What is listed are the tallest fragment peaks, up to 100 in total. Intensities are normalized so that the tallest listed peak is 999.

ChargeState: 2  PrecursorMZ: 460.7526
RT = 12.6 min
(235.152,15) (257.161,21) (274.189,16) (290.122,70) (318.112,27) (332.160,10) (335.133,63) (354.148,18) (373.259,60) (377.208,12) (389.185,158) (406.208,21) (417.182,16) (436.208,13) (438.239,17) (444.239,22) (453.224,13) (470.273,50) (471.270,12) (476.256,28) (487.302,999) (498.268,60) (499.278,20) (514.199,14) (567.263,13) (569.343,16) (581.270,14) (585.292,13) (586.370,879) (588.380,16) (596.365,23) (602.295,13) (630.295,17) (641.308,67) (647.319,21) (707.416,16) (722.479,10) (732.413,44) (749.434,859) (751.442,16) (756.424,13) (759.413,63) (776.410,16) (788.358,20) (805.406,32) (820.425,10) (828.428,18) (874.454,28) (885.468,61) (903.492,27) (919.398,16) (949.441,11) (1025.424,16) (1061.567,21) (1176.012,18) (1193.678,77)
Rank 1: GNYVNVVR (very strong, 99%)
Modifications: none | Theoretical neutral mass: 919.4876 Da | Error: +3.3 ppm | Explained intensity: 74% | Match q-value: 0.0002 | Order not fixed by the main ion series: G1-N2, V7-R8
Explained peaks: 487.302 = y4, 586.370 = y5, 749.434 = y6, 335.133 = b3, 373.259 = y3, 470.273 = y4-17, 732.413 = y6-17, 476.256 = int. YVNV, 318.112 = b3-17, 257.161 = y2-17, 647.319 = b6, 630.295 = b6-17, 274.189 = y2, 417.182 = b4-17, 569.343 = y5-17

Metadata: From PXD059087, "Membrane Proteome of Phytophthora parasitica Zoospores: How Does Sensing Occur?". The sample material stems from Phytophthora nicotianae. Proteins were subjected to digestion with trypsin. The peptides were measured on timsTOF Pro.